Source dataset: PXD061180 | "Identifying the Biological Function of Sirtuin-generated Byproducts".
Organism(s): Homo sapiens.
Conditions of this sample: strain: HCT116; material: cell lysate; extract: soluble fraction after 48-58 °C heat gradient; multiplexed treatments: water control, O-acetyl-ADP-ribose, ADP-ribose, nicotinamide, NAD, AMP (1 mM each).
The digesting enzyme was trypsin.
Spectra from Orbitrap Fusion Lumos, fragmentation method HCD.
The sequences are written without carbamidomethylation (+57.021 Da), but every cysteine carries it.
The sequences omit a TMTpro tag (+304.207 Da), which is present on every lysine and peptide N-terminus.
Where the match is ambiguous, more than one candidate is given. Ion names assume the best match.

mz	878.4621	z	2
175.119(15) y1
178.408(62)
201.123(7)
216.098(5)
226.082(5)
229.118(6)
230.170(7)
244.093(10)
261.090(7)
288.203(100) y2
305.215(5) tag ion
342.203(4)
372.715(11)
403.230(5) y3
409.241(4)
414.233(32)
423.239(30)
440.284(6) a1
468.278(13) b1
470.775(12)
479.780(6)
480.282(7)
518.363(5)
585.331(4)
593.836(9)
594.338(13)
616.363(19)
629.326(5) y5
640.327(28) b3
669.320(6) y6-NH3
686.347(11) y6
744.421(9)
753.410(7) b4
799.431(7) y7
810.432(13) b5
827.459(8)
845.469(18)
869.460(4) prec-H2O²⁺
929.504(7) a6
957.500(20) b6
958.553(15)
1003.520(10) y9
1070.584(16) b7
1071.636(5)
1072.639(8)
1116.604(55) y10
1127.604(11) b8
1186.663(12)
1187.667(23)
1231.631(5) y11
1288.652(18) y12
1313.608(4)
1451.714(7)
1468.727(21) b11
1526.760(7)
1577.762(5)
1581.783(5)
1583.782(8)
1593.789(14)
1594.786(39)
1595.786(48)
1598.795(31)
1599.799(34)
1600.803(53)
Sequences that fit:
  YGDLGFLGPEDLR (near certain)
Modified residues: only the fixed ones
Formula: C74[13C]7H123N17[15N]2O24
Mass error: -3.8 ppm
Bond coverage: 11 of 12
Residues the ladder does not order: P9-E10